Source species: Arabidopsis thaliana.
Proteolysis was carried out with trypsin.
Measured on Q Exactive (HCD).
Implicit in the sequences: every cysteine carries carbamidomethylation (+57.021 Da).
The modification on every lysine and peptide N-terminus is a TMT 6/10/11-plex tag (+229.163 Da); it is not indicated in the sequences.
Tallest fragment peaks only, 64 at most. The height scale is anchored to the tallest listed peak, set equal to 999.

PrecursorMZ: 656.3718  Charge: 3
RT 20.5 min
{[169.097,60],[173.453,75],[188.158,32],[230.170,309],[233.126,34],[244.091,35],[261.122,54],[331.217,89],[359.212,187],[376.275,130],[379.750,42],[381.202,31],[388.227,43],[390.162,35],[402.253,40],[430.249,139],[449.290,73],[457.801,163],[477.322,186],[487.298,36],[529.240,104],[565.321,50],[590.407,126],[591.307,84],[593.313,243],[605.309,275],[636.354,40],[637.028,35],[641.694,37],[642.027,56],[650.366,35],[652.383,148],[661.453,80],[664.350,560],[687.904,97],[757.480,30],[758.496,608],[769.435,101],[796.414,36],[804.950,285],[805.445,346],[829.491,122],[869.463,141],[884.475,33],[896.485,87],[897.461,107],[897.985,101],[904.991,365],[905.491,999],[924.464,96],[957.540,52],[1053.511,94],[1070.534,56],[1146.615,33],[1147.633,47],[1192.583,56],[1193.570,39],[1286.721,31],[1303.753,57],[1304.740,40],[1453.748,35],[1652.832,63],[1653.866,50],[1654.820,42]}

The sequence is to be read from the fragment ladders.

With a charge of 3+, the precursor at m/z 656.3718 amounts to 1966.094 Da as a neutral molecule.

y series read C-terminus first; origin at water plus a proton (19.018):
y1 376.275: +357.257 = K(+229.16)
y2 477.322: +101.047 = T
y3 590.407: +113.085 = L/I
y5 758.496: +168.089 = a gap, perhaps A + P
y 1303.753: +545.257 = an unassigned stretch
Intact peptide (MH+) less the final y ion: 663.35 = an unassigned stretch

b series (read from the N-terminus; start 1.007, a proton):
b1 359.212: +358.205 = E with the terminal +229.16
b2 430.249: +71.037 = A
b3 593.313: +163.064 = Y
b4 664.350: +71.037 = A
b6 924.464: +260.114 = a gap, perhaps L/I + M(+15.99), or P + Y
b7 1053.511: +129.047 = E

Given the precursor mass, the b ion at 1053.511 and the y ion at 758.496 break bonds that are 156.10 apart: R

That gives EAYA<gap 260.114>ER<gap 168.089>LTK; these steps do not settle the rest. L stands for leucine or isoleucine, which have the same mass.

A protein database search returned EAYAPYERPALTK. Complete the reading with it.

PY weighs 260.116, for the gap of 260.114.
PA weighs 168.090, for the gap of 168.089.
Its calculated mass is 1966.093 Da, and the precursor gives 1966.094.

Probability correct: 0.99
Marked peaks:
| m/z | ion |
|---|---|
| 376.275 | y1 |
| 477.322 | y2 |
| 590.407 | y3 |
| 758.496 | y5 |
| 379.750 | y5++ |
| 457.801 | y6++ |
| 1303.753 | y9 |
| 652.383 | y9++ |
| 687.904 | y10++ |
| 769.435 | y11++ |
| 804.950 | y12++ |
| 359.212 | b1 |
| 430.249 | b2 |
| 593.313 | b3 |
| 664.350 | b4 |
| 924.464 | b6 |
| 1053.511 | b7 |
| 605.309 | b8++ |
| 796.414 | b12++ |
| 449.290 | y6-NH3++ |
| 1286.721 | y9-NH3 |
| 1192.583 | b8-NH3 |
| 331.217 | a1 |
| 402.253 | a2 |
| 565.321 | a3 |
| 636.354 | a4 |
| 650.366 | p-H2O+++ |
| 169.097 | internal AP |
| 233.126 | internal PY-CO |
| 261.122 | internal PY |
| 390.162 | internal PYE |
| 230.170 | tag ion |
| 805.445 | y12++ M+1 |